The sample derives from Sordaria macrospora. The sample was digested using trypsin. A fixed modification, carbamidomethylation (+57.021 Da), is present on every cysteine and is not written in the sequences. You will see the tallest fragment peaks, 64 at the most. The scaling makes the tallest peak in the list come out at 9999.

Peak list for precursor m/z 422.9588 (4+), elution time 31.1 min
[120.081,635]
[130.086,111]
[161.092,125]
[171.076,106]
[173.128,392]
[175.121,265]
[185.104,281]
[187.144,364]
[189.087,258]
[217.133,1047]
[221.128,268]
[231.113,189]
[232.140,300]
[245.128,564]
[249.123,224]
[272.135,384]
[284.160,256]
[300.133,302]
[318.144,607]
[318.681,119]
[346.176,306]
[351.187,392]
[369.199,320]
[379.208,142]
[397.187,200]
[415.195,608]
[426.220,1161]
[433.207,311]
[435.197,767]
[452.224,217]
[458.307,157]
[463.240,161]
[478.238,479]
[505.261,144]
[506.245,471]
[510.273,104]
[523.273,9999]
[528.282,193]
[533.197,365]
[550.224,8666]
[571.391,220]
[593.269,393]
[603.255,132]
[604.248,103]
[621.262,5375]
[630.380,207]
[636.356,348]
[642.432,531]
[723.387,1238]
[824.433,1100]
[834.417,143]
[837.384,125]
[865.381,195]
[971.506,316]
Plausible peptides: {"RDYDAPFTSIPGHGR": "confident, 99%"}
Modified residues: none | Theoretical neutral mass: 1687.8067 Da | Error: -0.3 ppm | Matched intensity: 87% | Bonds covered: 13 of 14 | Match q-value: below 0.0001 | Organism: Sordaria macrospora | Observed mass: 1687.806 Da | Order not shown by the fragments: R1-D2
Fragment ions:
[120.081,635] <Imm-F>
[130.086,111] <unknown>
[161.092,125] <internal-TS-CO>
[171.076,106] <internal-TS-H2O>
[173.128,392] <unknown>
[175.121,265] <y1+>
[185.104,281] <y3++>
[187.144,364] <unknown>
[189.087,258] <internal-TS>
[217.133,1047] <internal-PF-CO>
[221.128,268] <internal-FT-CO>
[231.113,189] <internal-FT-H2O>
[232.140,300] <y2+>
[245.128,564] <internal-PF>
[249.123,224] <internal-FT>
[272.135,384] <b2+>
[284.160,256] <unknown>
[300.133,302] <unknown>
[318.144,607] <unknown>
[318.681,119] <y6++>
[346.176,306] <internal-PFT>
[351.187,392] <y3-H2O+>
[369.199,320] <y3+>
[379.208,142] <unknown>
[397.187,200] <unknown>
[415.195,608] <unknown>
[426.220,1161] <y4+>
[433.207,311] <internal-PFTS>
[435.197,767] <b3+>
[452.224,217] <unknown>
[458.307,157] <unknown>
[463.240,161] <unknown>
[478.238,479] <unknown>
[505.261,144] <unknown>
[506.245,471] <y5-NH3+>
[510.273,104] <unknown>
[523.273,9999] <y5+>
[528.282,193] <unknown>
[533.197,365] <b4-NH3+>
[550.224,8666] <b4+>
[571.391,220] <unknown>
[593.269,393] <a5+>
[603.255,132] <b5-H2O+>
[604.248,103] <unknown>
[621.262,5375] <b5+>
[630.380,207] <unknown>
[636.356,348] <y6+>
[642.432,531] <unknown>
[723.387,1238] <y7+>
[824.433,1100] <y8+>
[834.417,143] <unknown>
[837.384,125] <a7+>
[865.381,195] <b7+>
[971.506,316] <y9+>